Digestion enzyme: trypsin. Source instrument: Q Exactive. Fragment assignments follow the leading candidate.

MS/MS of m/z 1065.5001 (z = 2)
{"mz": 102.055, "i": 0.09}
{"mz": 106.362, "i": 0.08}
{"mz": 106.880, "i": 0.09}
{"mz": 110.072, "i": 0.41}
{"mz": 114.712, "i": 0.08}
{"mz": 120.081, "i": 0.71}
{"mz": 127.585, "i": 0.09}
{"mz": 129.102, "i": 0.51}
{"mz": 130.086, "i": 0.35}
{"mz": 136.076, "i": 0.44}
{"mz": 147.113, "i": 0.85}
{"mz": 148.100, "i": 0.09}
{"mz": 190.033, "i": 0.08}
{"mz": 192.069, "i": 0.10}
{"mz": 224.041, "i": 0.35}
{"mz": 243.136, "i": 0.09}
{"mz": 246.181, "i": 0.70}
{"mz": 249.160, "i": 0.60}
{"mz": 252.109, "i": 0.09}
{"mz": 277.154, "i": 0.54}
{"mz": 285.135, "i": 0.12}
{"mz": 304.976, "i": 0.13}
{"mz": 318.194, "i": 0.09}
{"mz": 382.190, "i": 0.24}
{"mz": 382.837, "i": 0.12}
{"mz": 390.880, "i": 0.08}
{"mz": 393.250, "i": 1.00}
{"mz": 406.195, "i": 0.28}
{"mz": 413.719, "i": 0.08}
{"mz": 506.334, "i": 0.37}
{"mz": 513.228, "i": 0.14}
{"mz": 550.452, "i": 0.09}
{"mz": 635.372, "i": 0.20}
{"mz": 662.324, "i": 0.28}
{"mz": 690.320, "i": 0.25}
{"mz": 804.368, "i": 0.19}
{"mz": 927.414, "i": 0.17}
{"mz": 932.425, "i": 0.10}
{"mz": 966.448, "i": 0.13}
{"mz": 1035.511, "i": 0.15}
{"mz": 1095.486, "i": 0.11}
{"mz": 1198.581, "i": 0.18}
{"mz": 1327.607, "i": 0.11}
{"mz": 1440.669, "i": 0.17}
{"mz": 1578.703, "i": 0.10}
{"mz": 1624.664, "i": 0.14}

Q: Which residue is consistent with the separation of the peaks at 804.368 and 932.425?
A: The separation is 128.057, consistent with glutamine (Q) at residue mass 128.059.

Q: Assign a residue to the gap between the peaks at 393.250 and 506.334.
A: Difference 113.084, in line with leucine or isoleucine (L/I) (residue mass 113.084).

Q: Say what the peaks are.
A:
y1 +K	147.113
y2 +V	246.181
y3 +F	393.250
y4 +I	506.334
y5 +E	635.372
y9	1035.511
y10 +Y	1198.581
y12 +NQ	1440.669
y15++ +EFH	927.414
b2 +YL	277.154
b3 +E	406.195
b5 +FH	690.320
b6 +N	804.368
b7 +Q	932.425
b8 +Y	1095.486
b13	1624.664
y1-H2O	129.102
y1-NH3	130.086
a2	249.160
a5	662.324
LE internal	243.136
HN internal	252.109
FH internal	285.135
imm E	102.055
imm H	110.072
imm F	120.081
imm Y	136.076

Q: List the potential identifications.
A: YLEFHNQYNNGDEIFVK, confident

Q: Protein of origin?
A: Uncharacterized metallophosphoesterase-like protein YydB (yydB, Q45600), residues 417 to 433.

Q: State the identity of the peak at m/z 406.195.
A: The signal at m/z 406.195 corresponds to b3, namely the first 3 residues (YLE), charge 1+.

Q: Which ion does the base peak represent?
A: The peak at m/z 393.250 is the ion y3, which here means the last 3 residues (FVK), charge 1+.

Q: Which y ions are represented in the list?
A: y1, y2, y3, y4, y5, y9, y10, y12 and y15.